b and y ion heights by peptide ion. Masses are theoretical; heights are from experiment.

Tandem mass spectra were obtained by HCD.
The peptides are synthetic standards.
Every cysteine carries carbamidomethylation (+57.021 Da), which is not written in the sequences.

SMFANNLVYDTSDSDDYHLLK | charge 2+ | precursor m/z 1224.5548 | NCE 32
147.113: I = 9 (y1)
219.080: I = 31 (b2)
260.197: I = 9 (y2)
366.148: I = 35 (b3)
373.281: I = 11 (y3)
437.185: I = 11 (b4)
510.340: I = 29 (y4)
551.228: I = 8 (b5)
665.271: I = 12 (b6)
673.403: I = 42 (y5)
778.355: I = 29 (b7)
788.430: I = 22 (y6)
877.424: I = 7 (b8)
903.457: I = 4 (y7)
990.489: I = 33 (y8)
1105.516: I = 10 (y9)
1192.548: I = 21 (y10)
1293.596: I = 38 (y11)
1408.623: I = 41 (y12)
1571.686: I = 100 (y13)
1670.754: I = 48 (y14)
1783.839: I = 10 (y15)
1897.881: I = 6 (y16)

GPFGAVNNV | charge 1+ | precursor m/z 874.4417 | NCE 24
232.129: I = 3 (y2)
302.150: I = 4 (b3)
346.172: I = 8 (y3)
359.171: I = 3 (b4)
430.208: I = 30 (b5)
445.241: I = 14 (y4)
516.278: I = 5 (y5)
529.277: I = 100 (b6)
573.299: I = 15 (y6)
643.320: I = 25 (b7)
720.367: I = 7 (y7)
757.363: I = 21 (b8)
817.420: I = 3 (y8)

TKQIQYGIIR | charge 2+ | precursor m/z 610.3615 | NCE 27
175.119: I = 11 (y1)
230.150: I = 59 (b2)
288.203: I = 6 (y2)
358.208: I = 32 (b3)
375.219: I = 1 (y6^2+)
401.287: I = 2 (y3)
458.309: I = 15 (y4)
471.293: I = 14 (b4)
495.790: I = 5 (y8^2+)
559.838: I = 21 (y9^2+)
599.351: I = 6 (b5)
621.372: I = 29 (y5)
749.430: I = 45 (y6)
762.414: I = 4 (b6)
862.515: I = 59 (y7)
932.520: I = 3 (b8)
990.573: I = 100 (y8)
1045.604: I = 4 (b9)

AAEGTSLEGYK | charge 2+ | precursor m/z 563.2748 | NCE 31
143.081: I = 82 (b2)
147.113: I = 15 (y1)
272.124: I = 10 (b3)
310.176: I = 7 (y2)
329.146: I = 6 (b4)
367.198: I = 39 (y3)
399.206: I = 3 (y7^2+)
430.193: I = 2 (b5)
492.238: I = 2 (y9^2+)
496.240: I = 31 (y4)
527.756: I = 2 (y10^2+)
609.324: I = 21 (y5)
696.356: I = 38 (y6)
797.404: I = 23 (y7)
854.425: I = 100 (y8)
983.468: I = 63 (y9)
1054.505: I = 7 (y10)

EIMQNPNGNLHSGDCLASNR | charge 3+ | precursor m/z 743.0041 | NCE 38
175.119: I = 32 (y1)
243.134: I = 45 (b2)
289.162: I = 5 (y2)
376.194: I = 19 (y3)
447.231: I = 21 (y4)
558.746: I = 17 (y10^2+)
560.315: I = 10 (y5)
616.276: I = 6 (b5)
700.820: I = 15 (y13^2+)
720.346: I = 56 (y6)
806.368: I = 48 (y15^2+)
835.373: I = 4 (y7)
863.390: I = 4 (y16^2+)
892.394: I = 45 (y8)
979.426: I = 100 (y9)
1116.485: I = 66 (y10)
1229.569: I = 15 (y11)
1400.634: I = 11 (y13)

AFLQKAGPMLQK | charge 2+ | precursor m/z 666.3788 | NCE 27
147.113: I = 26 (y1)
219.113: I = 74 (b2)
275.171: I = 29 (y2)
332.197: I = 35 (b3)
388.255: I = 17 (y3)
436.755: I = 5 (y8^2+)
460.255: I = 21 (b4)
472.755: I = 3 (b9^2+)
500.784: I = 17 (y9^2+)
529.297: I = 3 (b10^2+)
557.326: I = 80 (y10^2+)
588.350: I = 9 (b5)
593.326: I = 3 (b11^2+)
616.349: I = 24 (y5)
630.860: I = 23 (y11^2+)
659.388: I = 31 (b6)
673.370: I = 74 (y6)
716.409: I = 13 (b7)
744.407: I = 100 (y7)
872.502: I = 77 (y8)
944.502: I = 14 (b9)
1000.561: I = 39 (y9)
1057.586: I = 24 (b10)
1113.645: I = 27 (y10)
1185.645: I = 14 (b11)

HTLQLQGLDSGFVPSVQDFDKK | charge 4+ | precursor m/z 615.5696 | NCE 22
147.113: I = 1 (y1)
239.114: I = 2 (b2)
240.632: I = 8 (b4^2+)
275.208: I = 5 (y2)
297.174: I = 18 (b5^2+)
352.198: I = 3 (b3)
361.203: I = 16 (b6^2+)
389.714: I = 34 (b7^2+)
446.256: I = 7 (b8^2+)
480.257: I = 46 (b4)
485.249: I = 2 (y13^3+)
503.769: I = 2 (b9^2+)
523.591: I = 2 (y14^3+)
532.275: I = 15 (y9^2+)
537.303: I = 1 (y4)
547.285: I = 6 (b10^2+)
561.286: I = 3 (y15^3+)
580.293: I = 2 (y16^3+)
581.809: I = 9 (y10^2+)
593.341: I = 30 (b5)
622.979: I = 6 (y17^3+)
649.330: I = 1 (b12^2+)
655.343: I = 10 (y11^2+)
660.674: I = 2 (y18^3+)
683.854: I = 28 (y12^2+)
721.399: I = 19 (b6)
727.370: I = 43 (y13^2+)
778.421: I = 42 (b7)
784.883: I = 100 (y14^2+)
790.907: I = 1 (b15^2+)
841.425: I = 11 (y15^2+)
869.936: I = 80 (y16^2+)
891.505: I = 4 (b8)
933.965: I = 7 (y17^2+)
1063.542: I = 19 (y9)
1162.610: I = 1 (y10)

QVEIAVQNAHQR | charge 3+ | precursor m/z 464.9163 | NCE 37
175.119: I = 35 (y1)
220.622: I = 16 (y3^2+)
228.134: I = 22 (b2)
256.140: I = 7 (y4^2+)
303.178: I = 46 (y2)
313.162: I = 8 (y5^2+)
357.177: I = 7 (b3)
377.191: I = 15 (y6^2+)
426.725: I = 20 (y7^2+)
440.236: I = 62 (y3)
462.244: I = 18 (y8^2+)
511.274: I = 53 (y4)
518.786: I = 3 (y9^2+)
541.298: I = 3 (b5)
625.316: I = 100 (y5)
753.375: I = 91 (y6)
852.443: I = 24 (y7)
923.481: I = 28 (y8)
1036.565: I = 3 (y9)

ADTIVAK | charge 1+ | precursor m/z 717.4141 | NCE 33
147.113: I = 18 (y1)
187.071: I = 5 (b2)
218.150: I = 38 (y2)
288.119: I = 100 (b3)
317.218: I = 57 (y3)
401.203: I = 69 (b4)
430.302: I = 9 (y4)
500.271: I = 26 (b5)
531.350: I = 21 (y5)
571.309: I = 3 (b6)